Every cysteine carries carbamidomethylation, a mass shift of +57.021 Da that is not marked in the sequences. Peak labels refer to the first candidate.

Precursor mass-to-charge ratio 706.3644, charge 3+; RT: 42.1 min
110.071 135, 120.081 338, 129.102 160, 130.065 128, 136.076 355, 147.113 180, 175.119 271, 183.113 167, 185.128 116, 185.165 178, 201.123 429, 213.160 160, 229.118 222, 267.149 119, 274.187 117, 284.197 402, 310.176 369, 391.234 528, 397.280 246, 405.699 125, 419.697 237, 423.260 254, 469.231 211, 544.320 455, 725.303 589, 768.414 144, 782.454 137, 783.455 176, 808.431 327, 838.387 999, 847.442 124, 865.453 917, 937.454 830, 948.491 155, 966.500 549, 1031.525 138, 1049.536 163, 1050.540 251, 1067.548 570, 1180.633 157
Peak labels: {"y(1) +R": 175.12, "y(2) +V": 274.19, "y(5) +GNV": 544.32, "y(7) +TY": 808.43, "y(8) +G": 865.45, "y(9) +T": 966.50, "y(10) +T": 1067.55, "y(11) +L": 1180.63, "b(7)": 725.30, "b(8) +L": 838.39, "b(8)^2": 419.70, "b(9) +V": 937.45, "b(9)^2": 469.23, "b(10) +L": 1050.54, "y(8)-H2O": 847.44, "y(9)-H2O": 948.49, "y(10)-H2O": 1049.54, "int VL-CO": 185.17, "int VL": 213.16, "imm(H)": 110.07, "imm(Y)": 136.08}
First choice: ACHAEGVLVLTTGTYGNVVR
Match confidence: 99%
Modifications: only the fixed ones
Chemical formula: C91H149N27O29S
Monoisotopic mass: 2116.0735 Da
Precursor error: -1.0 ppm
Intensity explained: 64%
Order taken from the database: A1-V7, T14-Y15, G16-V18

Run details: Digestion was done with trypsin. Precursors were fragmented using HCD; instrument: Orbitrap Exploris 480.